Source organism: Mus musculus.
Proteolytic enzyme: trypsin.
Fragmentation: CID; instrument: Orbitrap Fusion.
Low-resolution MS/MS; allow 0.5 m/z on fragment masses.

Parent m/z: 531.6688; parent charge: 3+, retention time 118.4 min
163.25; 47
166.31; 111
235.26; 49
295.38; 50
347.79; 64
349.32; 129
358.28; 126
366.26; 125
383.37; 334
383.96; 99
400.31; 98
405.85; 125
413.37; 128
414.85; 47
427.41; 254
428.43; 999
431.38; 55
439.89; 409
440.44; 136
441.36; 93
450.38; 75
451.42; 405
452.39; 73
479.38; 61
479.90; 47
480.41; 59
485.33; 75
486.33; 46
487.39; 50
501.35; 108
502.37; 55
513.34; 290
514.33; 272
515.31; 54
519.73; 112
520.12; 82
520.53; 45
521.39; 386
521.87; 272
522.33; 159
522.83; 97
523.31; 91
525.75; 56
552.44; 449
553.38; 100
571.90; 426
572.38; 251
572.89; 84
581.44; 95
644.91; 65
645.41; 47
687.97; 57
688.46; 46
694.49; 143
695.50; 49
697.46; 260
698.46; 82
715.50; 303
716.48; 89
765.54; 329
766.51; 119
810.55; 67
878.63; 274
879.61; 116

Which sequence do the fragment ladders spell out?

Precursor m/z 531.6688, charge 3+, neutral mass 1591.985 Da.

With water plus a proton (19.018) as the starting point, the y ladder from the C-terminus reads:
y1 451.42: +432.40 = K(+304.21)
y2 552.44: +101.02 = T
y3 715.50: +163.06 = Y
From: last y ion; to: whole peptide (MH+); difference: 877.49 = unidentified residues

b ions read from the N-terminal end; the starting point is a proton (1.007):
b2 581.44: +580.43 = a gap that may be E + F, or E + M(+15.99), or L/I + Y, after taking off the terminal +304.21 (this step gives no order)
b3 694.49: +113.05 = L/I
b4 765.54: +71.05 = A
b5 878.63: +113.09 = L/I
From the last b ion to the whole peptide (MH+, less water): 696.35 = unidentified residues

Sequence with mass gaps: [580.43]LALYTK[iTRAQ8plex]. I and L are not distinguished.

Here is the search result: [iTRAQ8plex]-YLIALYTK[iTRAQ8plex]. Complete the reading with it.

- [iTRAQ8plex]-YL: calculated 580.353, observed 580.43
The whole peptide comes to 1591.980 Da, against 1591.985 measured.

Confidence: very strong
Fragment ions:
| m/z | ion |
|---|---|
| 552.44 | y2 |
| 571.90 | b7^2 |
| 439.89 | b5^2 |
| 451.42 | y1 |
| 521.39 | b6^2 |
| 383.37 | b4^2 |
| 765.54 | b4 |
| 715.50 | y3 |
| 878.63 | b5 |
| 697.46 | y3-H2O |
| 694.49 | b3 |
| 358.28 | y3^2 |
| 405.85 | y4-H2O^2 |
| 766.51 | b4 M+1 |
| 879.61 | b5 M+1 |
| 581.44 | b2 |
| 716.48 | y3 M+1 |
| 450.38 | y5^2 |
| 452.39 | y1 M+1 |
| 810.55 | y4-H2O |
| 695.50 | b3 M+1 |
| 414.85 | y4^2 |